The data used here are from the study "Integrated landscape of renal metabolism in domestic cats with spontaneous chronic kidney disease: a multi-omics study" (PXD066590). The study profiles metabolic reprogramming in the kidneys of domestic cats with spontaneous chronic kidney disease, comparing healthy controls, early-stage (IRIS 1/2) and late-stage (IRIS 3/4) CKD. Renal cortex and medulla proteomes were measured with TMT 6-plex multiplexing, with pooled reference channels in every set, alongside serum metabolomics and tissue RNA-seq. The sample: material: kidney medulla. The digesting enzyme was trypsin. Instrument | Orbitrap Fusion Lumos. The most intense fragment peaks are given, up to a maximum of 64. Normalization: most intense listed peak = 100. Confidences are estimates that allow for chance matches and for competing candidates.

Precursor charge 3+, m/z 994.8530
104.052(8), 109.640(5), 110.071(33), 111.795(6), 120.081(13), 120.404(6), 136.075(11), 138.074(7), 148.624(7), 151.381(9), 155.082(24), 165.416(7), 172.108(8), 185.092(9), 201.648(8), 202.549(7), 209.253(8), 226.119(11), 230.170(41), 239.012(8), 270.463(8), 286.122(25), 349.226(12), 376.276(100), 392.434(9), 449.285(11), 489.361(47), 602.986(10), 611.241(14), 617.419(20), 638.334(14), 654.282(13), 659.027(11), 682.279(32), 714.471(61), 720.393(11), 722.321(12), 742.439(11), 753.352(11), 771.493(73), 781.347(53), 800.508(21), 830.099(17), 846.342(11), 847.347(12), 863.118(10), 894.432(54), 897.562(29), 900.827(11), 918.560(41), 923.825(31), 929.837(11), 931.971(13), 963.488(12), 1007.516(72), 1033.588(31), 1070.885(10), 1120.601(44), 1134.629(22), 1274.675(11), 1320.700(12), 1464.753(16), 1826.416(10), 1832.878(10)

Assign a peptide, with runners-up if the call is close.
* TGEGEHAVLLLPGMLGSGETDFGPQIK[+229.1629] (99%)

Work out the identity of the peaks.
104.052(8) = imm M, 109.640(5) = ?, 110.071(33) = imm H, 111.795(6) = ?, 120.081(13) = imm F, 120.404(6) = ?, 136.075(11) = ?, 138.074(7) = ?, 148.624(7) = ?, 151.381(9) = ?, 155.082(24) = internal PG, 165.416(7) = ?, 172.108(8) = ?, 185.092(9) = ?, 201.648(8) = ?, 202.549(7) = ?, 209.253(8) = ?, 226.119(11) = internal PQ, 230.170(41) = intact tag, 239.012(8) = ?, 270.463(8) = ?, 286.122(25) = internal PGM, 349.226(12) = y4-NH3++, 376.276(100) = y1, 392.434(9) = ?, 449.285(11) = ?, 489.361(47) = y2, 602.986(10) = ?, 611.241(14) = b6, 617.419(20) = y3, 638.334(14) = ?, 654.282(13) = a7, 659.027(11) = ?, 682.279(32) = b7, 714.471(61) = y4, 720.393(11) = ?, 722.321(12) = ?, 742.439(11) = ?, 753.352(11) = a8, 771.493(73) = y5, 781.347(53) = b8, 800.508(21) = ?, 830.099(17) = ?, 846.342(11) = ?, 847.347(12) = ?, 863.118(10) = ?, 894.432(54) = b9, 897.562(29) = ?, 900.827(11) = ?, 918.560(41) = y6, 923.825(31) = ?, 929.837(11) = ?, 931.971(13) = y16++, 963.488(12) = ?, 1007.516(72) = b10, 1033.588(31) = y7, 1070.885(10) = ?, 1120.601(44) = b11, 1134.629(22) = y8, 1274.675(11) = b13, 1320.700(12) = y10, 1464.753(16) = y12, 1826.416(10) = ?, 1832.878(10) = ?

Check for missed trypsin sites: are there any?
The peptide contains none.

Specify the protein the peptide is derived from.
AB hydrolase-1 domain-containing protein (BPHL, A0ABI7ZMW6), residues 56 to 82.